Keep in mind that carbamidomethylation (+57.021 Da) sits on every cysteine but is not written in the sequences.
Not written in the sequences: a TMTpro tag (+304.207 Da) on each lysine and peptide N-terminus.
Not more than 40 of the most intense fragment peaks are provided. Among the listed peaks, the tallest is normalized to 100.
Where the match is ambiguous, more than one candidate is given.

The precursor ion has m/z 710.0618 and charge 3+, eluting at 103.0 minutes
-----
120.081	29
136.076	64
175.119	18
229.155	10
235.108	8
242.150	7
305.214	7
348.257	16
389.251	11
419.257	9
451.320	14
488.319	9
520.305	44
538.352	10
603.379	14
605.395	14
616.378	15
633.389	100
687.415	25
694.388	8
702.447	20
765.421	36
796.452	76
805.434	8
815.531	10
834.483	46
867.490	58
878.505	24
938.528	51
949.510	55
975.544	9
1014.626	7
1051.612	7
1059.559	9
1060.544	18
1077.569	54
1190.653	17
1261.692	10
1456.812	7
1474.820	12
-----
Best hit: NTIYAALQDFAQVTLR (confidence 99%)
Modifications: only the fixed ones
Elemental formula: C90[13C]7H155N23[15N]2O28
Calculated mass: 2127.1649 Da
Precursor mass error: -0.6 ppm
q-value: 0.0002
Protein: Cytoplasmic FMR1-interacting protein (Cyfip2, A0A0G2JT63)
Location: 477-492
Species: Rattus norvegicus
Observed mass: 2127.164 Da
Explained peaks: 120.08 [Imm-F], 136.08 [Imm-Y], 175.12 [y1], 235.11 [internal-YA], 242.15 [internal-LQ], 305.21 [tag ion], 389.25 [y3], 419.26 [b1], 488.32 [y4], 520.31 [b2], 605.40 [a3], 616.38 [y5], 633.39 [b3], 687.42 [y6], 796.45 [b4], 834.48 [y7], 867.49 [b5], 938.53 [b6], 949.51 [y8], 1051.61 [b7], 1059.56 [y9-H2O], 1060.54 [y9-NH3], 1077.57 [y9], 1190.65 [y10], 1261.69 [y11]

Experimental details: Source species: Rattus norvegicus. Recorded for this sample: material: hippocampus; time: aged (70 weeks old at start); tmt mix: ethanol gavage and water gavage rats; fraction: 20. Digest: trypsin. Instrument for these spectra: Q Exactive HF.